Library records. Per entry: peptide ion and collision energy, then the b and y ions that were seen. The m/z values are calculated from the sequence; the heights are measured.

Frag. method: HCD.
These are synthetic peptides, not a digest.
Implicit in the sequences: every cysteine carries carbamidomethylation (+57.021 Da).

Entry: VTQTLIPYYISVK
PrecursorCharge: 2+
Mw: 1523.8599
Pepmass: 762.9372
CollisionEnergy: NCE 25
mz: [201.12, 329.18, 333.21, 430.23, 435.24, 446.30, 543.31, 609.36, 656.40, 662.88, 713.40, 772.42, 869.48, 982.56, 1095.64, 1196.69, 1324.75]
intensity: [40, 40, 40, 100, 20, 20, 170, 20, 120, 60, 20, 10, 999, 559, 160, 190, 30]
ann: ["b2", "b3", "y3", "b4", "y7++", "y4", "b5", "y5", "b6", "y11++", "y12++", "y6", "y7", "y8", "y9", "y10", "y11"]

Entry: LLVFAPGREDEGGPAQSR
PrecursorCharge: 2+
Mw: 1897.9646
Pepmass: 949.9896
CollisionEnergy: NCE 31
mz: [175.12, 227.18, 262.15, 326.24, 390.21, 461.25, 473.31, 544.35, 558.30, 601.28, 615.32, 672.34, 678.32, 713.84, 787.37, 801.38, 819.42, 836.91, 893.45, 916.41, 983.57, 1045.45, 1098.59, 1201.56, 1227.64, 1284.66, 1341.68, 1355.63, 1426.67, 1509.77, 1573.74, 1637.83, 1724.86]
intensity: [300, 829, 120, 420, 50, 20, 80, 70, 110, 30, 70, 599, 280, 170, 100, 999, 20, 110, 30, 150, 60, 120, 739, 10, 230, 60, 90, 60, 30, 50, 10, 30, 50]
ann: ["y1", "b2", "y2", "b3", "y3", "y4", "b4", "b5", "y5", "y11++", "y6", "y7", "y13++", "y14++", "y15++", "y8", "b16++", "y16++", "y17++", "y9", "b9", "y10", "b10", "y11", "b11", "b12", "b13", "y13", "y14", "b15", "y15", "b16", "b17"]

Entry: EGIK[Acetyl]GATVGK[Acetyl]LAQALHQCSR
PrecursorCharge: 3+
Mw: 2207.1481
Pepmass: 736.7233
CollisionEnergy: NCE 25
mz: [300.16, 470.26, 535.76, 550.24, 592.30, 677.36, 687.30, 705.87, 755.40, 805.93, 841.44, 869.95, 955.01, 999.48, 1070.52]
intensity: [20, 40, 20, 20, 20, 20, 20, 180, 110, 260, 140, 999, 230, 20, 20]
ann: ["b3", "b4", "y9++", "y4", "y10++", "y11++", "y5", "y12++", "y13++", "y14++", "y15++", "y16++", "y17++", "y8", "y9"]

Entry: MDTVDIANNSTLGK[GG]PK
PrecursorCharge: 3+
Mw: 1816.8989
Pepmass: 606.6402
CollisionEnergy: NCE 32
mz: [147.11, 244.17, 247.07, 272.17, 328.71, 348.12, 447.19, 486.30, 536.79, 543.32, 562.22, 572.31, 628.85, 656.41, 675.30, 686.36, 746.34, 757.46, 844.49, 860.38, 958.53, 974.42, 1072.57, 1143.61, 1256.70, 1371.72]
intensity: [80, 889, 579, 10, 40, 330, 50, 200, 20, 999, 250, 50, 20, 739, 130, 30, 80, 579, 320, 40, 170, 20, 170, 180, 20, 50]
ann: ["y1", "y2", "b2", "y4++", "y5++", "b3", "b4", "y3", "y9++", "y4", "b5", "y10++", "y11++", "y5", "b6", "y12++", "b7", "y6", "y7", "b8", "y8", "b9", "y9", "y10", "y11", "y12"]

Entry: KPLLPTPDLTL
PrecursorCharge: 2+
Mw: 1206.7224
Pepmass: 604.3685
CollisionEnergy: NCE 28
mz: [132.10, 226.15, 233.15, 339.24, 346.23, 431.76, 452.32, 488.30, 538.82, 549.38, 558.31, 650.42, 659.36, 756.41, 862.50, 869.50, 975.59, 1076.64, 1079.63]
intensity: [310, 70, 999, 90, 30, 120, 579, 300, 699, 30, 210, 330, 20, 190, 430, 40, 979, 320, 20]
ann: ["y1", "b2", "y2", "b3", "y3", "b8++", "b4", "b9++", "b10++", "b5", "y5", "b6", "y6", "y7", "b8", "y8", "b9", "b10", "y10"]

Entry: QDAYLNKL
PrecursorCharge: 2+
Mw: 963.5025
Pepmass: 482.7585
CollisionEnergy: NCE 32
mz: [132.10, 244.09, 260.20, 315.13, 325.70, 374.24, 417.21, 478.19, 487.32, 591.28, 650.39, 721.42, 833.42, 836.45]
intensity: [484, 363, 999, 333, 91, 818, 515, 91, 908, 61, 454, 272, 61, 182]
ann: ["y1", "b2", "y2", "b3", "y5++", "y3", "b7++", "b4", "y4", "b5", "y5", "y6", "b7", "y7"]

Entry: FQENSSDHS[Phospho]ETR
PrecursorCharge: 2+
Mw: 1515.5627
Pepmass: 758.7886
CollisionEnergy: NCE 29
mz: [175.12, 276.13, 276.17, 405.18, 606.25, 621.23, 685.25, 693.28, 709.27, 911.33, 998.36, 1112.40, 1241.44]
intensity: [120, 999, 390, 210, 90, 310, 130, 90, 150, 140, 220, 220, 390]
ann: ["y1", "b2", "y2", "b3", "b5", "y10++", "y11++", "b6", "y5", "y7", "y8", "y9", "y10"]

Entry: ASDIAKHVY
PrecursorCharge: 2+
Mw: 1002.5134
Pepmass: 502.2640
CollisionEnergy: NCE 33
mz: [159.08, 182.08, 274.10, 281.15, 309.17, 362.19, 365.72, 387.19, 411.73, 418.21, 423.23, 458.22, 466.75, 546.30, 586.32, 617.34, 723.38, 730.42, 822.45, 845.45, 932.48]
intensity: [505, 505, 779, 373, 22, 296, 285, 176, 154, 999, 351, 154, 768, 340, 55, 988, 263, 307, 88, 340, 110]
ann: ["b2", "y1", "b3", "y2", "y5++", "b7++", "y6++", "b4", "b8++", "y3", "y7++", "b5", "y8++", "y4", "b6", "y5", "b7", "y6", "b8", "y7", "y8"]

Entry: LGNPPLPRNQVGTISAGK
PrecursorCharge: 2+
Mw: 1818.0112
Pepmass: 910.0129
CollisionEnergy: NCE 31
mz: [147.11, 171.11, 204.13, 275.17, 285.16, 362.20, 382.21, 475.29, 479.26, 480.27, 576.34, 592.35, 614.34, 622.35, 633.36, 672.87, 719.41, 732.43, 767.94, 824.96, 1186.67, 1227.68, 1243.69, 1344.74, 1437.82, 1457.82, 1615.89]
intensity: [133, 13, 480, 360, 226, 679, 67, 146, 27, 27, 67, 93, 27, 107, 226, 40, 27, 40, 999, 133, 120, 173, 80, 107, 107, 133, 27]
ann: ["y1", "b2", "y2", "y3", "b3", "y4", "b4", "y5", "b5", "b9++", "y6", "b6", "y12++", "b12++", "y7", "b13++", "y14++", "y8", "y15++", "y16++", "b11", "y12", "b12", "b13", "y14", "b14", "b16"]

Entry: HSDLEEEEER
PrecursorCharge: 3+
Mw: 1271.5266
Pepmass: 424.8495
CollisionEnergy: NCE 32
mz: [175.12, 225.10, 304.16, 340.13, 433.20, 453.21, 562.25, 582.25, 691.29, 711.29, 820.33]
intensity: [579, 340, 500, 999, 480, 749, 490, 350, 400, 110, 30]
ann: ["y1", "b2", "y2", "b3", "y3", "b4", "y4", "b5", "y5", "b6", "y6"]

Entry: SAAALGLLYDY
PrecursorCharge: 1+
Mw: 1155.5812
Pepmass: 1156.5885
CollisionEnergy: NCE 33
mz: [182.08, 230.11, 297.11, 301.15, 414.23, 460.17, 471.26, 584.34, 697.42]
intensity: [50, 337, 125, 487, 250, 137, 999, 924, 212]
ann: ["y1", "b3", "y2", "b4", "b5", "y3", "b6", "b7", "b8"]